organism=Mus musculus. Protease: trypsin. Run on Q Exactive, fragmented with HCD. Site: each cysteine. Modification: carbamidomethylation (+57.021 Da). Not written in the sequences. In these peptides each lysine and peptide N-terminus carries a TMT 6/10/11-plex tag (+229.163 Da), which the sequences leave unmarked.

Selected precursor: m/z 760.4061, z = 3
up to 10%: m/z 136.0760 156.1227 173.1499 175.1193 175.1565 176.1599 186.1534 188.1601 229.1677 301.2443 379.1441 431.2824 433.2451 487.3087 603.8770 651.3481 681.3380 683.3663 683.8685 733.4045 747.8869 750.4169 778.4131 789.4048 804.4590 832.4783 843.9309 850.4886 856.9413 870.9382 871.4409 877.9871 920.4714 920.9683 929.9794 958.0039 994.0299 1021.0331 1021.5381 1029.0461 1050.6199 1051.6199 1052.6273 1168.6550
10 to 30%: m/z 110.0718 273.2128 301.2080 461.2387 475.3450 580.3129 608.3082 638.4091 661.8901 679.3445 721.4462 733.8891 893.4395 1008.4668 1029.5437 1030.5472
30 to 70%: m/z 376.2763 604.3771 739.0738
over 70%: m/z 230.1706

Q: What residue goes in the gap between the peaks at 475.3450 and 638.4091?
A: gap=163.0641; residue=tyrosine (Y); residue mass=163.0633

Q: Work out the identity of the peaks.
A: 376.2763 (y1 +K); 475.3450 (y2 +V); 638.4091 (y3 +Y); 301.2080 (b1 +A); 461.2387 (b2 +C); 608.3082 (b3 +F); 679.3445 (b4 +A); 778.4131 (b5 +V); 893.4395 (b6 +D); 1008.4668 (b7 +D); 683.3663 (b8(2+) +K); 747.8869 (b9(2+) +E); 721.4462 (y4-CH4SO); 850.4886 (y5-CH4SO); 273.2128 (a1); 433.2451 (a2); 580.3129 (a3); 651.3481 (a4); 750.4169 (a5); 739.0738 (precursor-CH4SO(3+)); 379.1441 (internal CFA); 136.0760 (imm. Y); 230.1706 (whole tag); 683.8685 (b8(2+) isotope)

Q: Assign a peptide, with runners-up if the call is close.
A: ACFAVDDKEM(+15.99)YVK
Estimated confidence: 0.99
Other possibilities: none